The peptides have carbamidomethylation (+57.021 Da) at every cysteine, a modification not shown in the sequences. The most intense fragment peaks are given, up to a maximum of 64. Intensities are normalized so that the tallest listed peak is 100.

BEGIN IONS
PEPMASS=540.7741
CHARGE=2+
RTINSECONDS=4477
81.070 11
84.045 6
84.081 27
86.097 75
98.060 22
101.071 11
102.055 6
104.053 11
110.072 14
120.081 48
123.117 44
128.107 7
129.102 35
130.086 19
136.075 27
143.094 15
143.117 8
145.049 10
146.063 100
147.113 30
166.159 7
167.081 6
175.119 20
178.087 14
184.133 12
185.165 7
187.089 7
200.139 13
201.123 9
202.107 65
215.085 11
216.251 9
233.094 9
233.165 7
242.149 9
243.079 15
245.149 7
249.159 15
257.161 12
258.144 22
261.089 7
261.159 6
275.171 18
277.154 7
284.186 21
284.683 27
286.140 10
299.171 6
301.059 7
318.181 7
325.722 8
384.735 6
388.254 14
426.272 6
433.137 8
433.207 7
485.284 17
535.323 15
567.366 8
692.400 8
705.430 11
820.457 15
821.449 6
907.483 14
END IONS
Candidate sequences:
- [+26.0157]-M[+15.9949]SDGLFLQK 0.90
Modified residues: an acetaldehyde adduct on the N-terminus and oxidation on M1 | Explained intensity: 53% | Cleavages seen: 8 of 8 | Source protein: Isocitrate dehydrogenase [NAD] subunit alpha, mitochondrial (Idh3a, Q9D6R2) | Protein positions: 206-214 | Protein's organism: Mus musculus | Measured neutral mass: 1079.534 Da | Stretches of unproven order: none
Assigned peaks: 84.045 (Imm-Q-NH3); 84.081 (Imm-K-NH3); 86.097 (Imm-L/I); 101.071 (Imm-Q); 104.053 (Imm-M); 120.081 (Imm-F); 129.102 (y1-H2O); 130.086 (y1-NH3); 146.063 (a1); 147.113 (y1); 233.094 (a2); 233.165 (internal LF-CO); 242.149 (internal LQ); 243.079 (b2-H2O); 257.161 (y2-H2O); 258.144 (y2-NH3); 261.089 (b2); 261.159 (internal LF); 275.171 (y2); 286.140 (internal DGL); 318.181 (internal GLF); 388.254 (y3); 433.137 (b4); 433.207 (internal DGLF); 535.323 (y4); 705.430 (y6); 820.457 (y7); 907.483 (y8)

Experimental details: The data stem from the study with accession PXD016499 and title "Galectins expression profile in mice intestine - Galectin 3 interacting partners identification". The biological material was derived from Mus musculus. The study asks whether glycolipid- and galectin-driven (GL-Lect) endocytosis operates in mouse intestinal enterocytes. Galectins in jejunum enterocyte lysates were enriched with lactose beads and identified by MS. His-tagged galectin-3 bound to jejunum (versus PBS alone) was pulled down with Ni-NTA to identify its binding partners. Sample conditions: strain: C57BL/6; material: jejunum enterocytes. The proteins had been digested by trypsin. Fragmentation mode: HCD.